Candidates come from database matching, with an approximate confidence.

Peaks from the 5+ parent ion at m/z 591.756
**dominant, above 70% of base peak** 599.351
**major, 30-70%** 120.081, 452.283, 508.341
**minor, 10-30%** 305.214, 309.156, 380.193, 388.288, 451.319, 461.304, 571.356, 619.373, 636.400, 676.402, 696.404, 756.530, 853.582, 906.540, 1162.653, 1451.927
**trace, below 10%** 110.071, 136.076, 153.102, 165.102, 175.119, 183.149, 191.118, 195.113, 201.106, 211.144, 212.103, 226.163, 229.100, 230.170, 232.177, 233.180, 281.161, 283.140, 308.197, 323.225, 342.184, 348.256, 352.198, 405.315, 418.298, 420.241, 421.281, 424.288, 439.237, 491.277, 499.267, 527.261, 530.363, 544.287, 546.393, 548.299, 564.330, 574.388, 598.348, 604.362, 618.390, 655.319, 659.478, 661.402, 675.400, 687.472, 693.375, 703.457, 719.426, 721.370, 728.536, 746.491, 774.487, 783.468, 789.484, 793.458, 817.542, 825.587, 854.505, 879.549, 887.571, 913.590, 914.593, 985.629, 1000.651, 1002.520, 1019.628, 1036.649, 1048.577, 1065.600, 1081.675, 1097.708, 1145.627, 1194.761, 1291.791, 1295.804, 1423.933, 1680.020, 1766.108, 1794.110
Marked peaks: 451.32 is y1 | 226.16 is y1^2+ | 508.34 is y2 | 636.40 is y3 | 783.47 is y4 | 854.51 is y5 | 1065.60 is y7 | 1162.65 is y8 | 452.28 is b1 | 599.35 is b2 | 696.40 is b3 | 793.46 is b4 | 906.54 is b5 | 1019.63 is b6 | 1451.93 is b7 | 1680.02 is b9 | 618.39 is y3-18 | 619.37 is y3-17 | 1048.58 is y7-17 | 1145.63 is y8-17 | 424.29 is a1 | 571.36 is a2 | 1423.93 is a7 | 183.15 is int. PI-28 | 195.11 is int. PP | 201.11 is int. PM-28 | 211.14 is int. PI | 212.10 is int. PN | 229.10 is int. PM | 283.14 is int. PNA | 308.20 is int. PPI | 309.16 is int. PPN | 342.18 is int. PML | 380.19 is int. PPNA | 421.28 is int. PPIL | 439.24 is int. PMLP | 527.26 is int. PPNAF | 530.36 is int. K[TMTpro]P | 546.39 is int. LK[TMTpro] | 655.32 is int. PPNAFQ | 659.48 is int. ILK[TMTpro] | 661.40 is int. K[TMTpro]PM | 756.53 is int. PILK[TMTpro] | 774.49 is int. LK[TMTpro]PM | 853.58 is int. PPILK[TMTpro] | 120.08 is immonium F | 305.21 is cleaved tag
Proposed sequence: [TMTpro]-FFPPILK[TMTpro]PMLPPNAFQGK[TMTpro] - 99%
Modified residues: a TMTpro tag on the N-terminus, a TMTpro tag on K7 and a TMTpro tag on K18
Elemental formula: C125[13C]21H227N25[15N]6O30S
Bonds covered: 15 of 17
Protein match: 2,4-dienoyl-CoA reductase [(3E)-enoyl-CoA-producing], mitochondrial (Decr1, Q64591)
Species: Rattus norvegicus
Neutral mass: 2953.744 Da
Residues the ladder does not order: P8-M9, P12-N13

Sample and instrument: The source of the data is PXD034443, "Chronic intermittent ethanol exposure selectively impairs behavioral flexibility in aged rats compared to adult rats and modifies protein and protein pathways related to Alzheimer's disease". The material is from Rattus norvegicus. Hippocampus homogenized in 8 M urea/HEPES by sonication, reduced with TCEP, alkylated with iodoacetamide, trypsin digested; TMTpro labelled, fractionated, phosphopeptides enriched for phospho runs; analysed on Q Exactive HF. Sample details: material: hippocampus; time: aged (70 weeks old at start); tmt mix: ethanol gavage and water gavage rats; fraction: 16. The protease here was trypsin. The instrument used was Q Exactive HF.